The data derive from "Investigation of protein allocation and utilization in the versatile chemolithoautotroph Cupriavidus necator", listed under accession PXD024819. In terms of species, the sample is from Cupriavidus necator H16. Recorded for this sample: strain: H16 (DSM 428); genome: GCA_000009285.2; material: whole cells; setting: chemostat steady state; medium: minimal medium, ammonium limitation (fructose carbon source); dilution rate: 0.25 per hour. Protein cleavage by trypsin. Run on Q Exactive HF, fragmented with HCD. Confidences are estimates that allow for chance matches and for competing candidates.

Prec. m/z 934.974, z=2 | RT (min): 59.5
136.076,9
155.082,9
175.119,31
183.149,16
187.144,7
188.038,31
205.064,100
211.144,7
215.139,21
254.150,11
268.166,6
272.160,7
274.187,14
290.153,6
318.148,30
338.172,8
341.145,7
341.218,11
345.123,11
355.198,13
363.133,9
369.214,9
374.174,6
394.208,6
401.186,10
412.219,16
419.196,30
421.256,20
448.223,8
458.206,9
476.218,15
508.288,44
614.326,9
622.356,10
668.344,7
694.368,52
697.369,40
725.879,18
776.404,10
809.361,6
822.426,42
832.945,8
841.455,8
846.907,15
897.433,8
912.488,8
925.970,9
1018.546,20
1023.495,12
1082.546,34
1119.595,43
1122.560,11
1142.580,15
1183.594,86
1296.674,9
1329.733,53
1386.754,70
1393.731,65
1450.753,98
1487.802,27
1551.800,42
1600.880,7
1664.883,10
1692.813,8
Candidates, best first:
* GM[+15.9949]LTGPITM[+15.9949]LQWSFVR, confident
PTMs: oxidation on M2 and oxidation on M9
Theoretical neutral mass: 1867.9325 Da
Share of listed intensity explained: 86%
Cleavages seen: 13 of 15
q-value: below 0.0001
Protein match: 5-methyltetrahydropteroyltriglutamate--homocysteine methyltransferase (metE, Q0K0V6)
Position in protein: 551-566
Taxon: Cupriavidus necator
Identified fragments: 175.119 [y1]; 274.187 [y2]; 421.256 [y3]; 508.288 [y4]; 694.368 [y5]; 822.426 [y6]; 1082.546 [y8]; 1183.594 [y9]; 1296.674 [y10]; 1393.731 [y11]; 697.369 [y11^2]; 1450.753 [y12]; 725.879 [y12^2]; 1551.800 [y13]; 776.404 [y13^2]; 1664.883 [y14]; 832.945 [y14^2]; 205.064 [b2]; 318.148 [b3]; 419.196 [b4]; 476.218 [b5]; 1018.546 [y8-64]; 1119.595 [y9-64]; 1329.733 [y11-64]; 1386.754 [y12-64]; 1487.802 [y13-64]; 1600.880 [y14-64]; 254.150 [b3-64]; 355.198 [b4-64]; 401.186 [b4-18]; 412.219 [b5-64]; 458.206 [b5-18]; 622.356 [b7-64]; 668.344 [b7-18]; 290.153 [a3]; 448.223 [a5]; 925.970 [parent-18^2]; 155.082 [internal-GP]; 183.149 [internal-PI-28]; 187.144 [internal-LT-28]; 211.144 [internal-PI]; 215.139 [internal-LT]; 268.166 [internal-GPI]; 272.160 [internal-LTG]; 369.214 [internal-LTGP]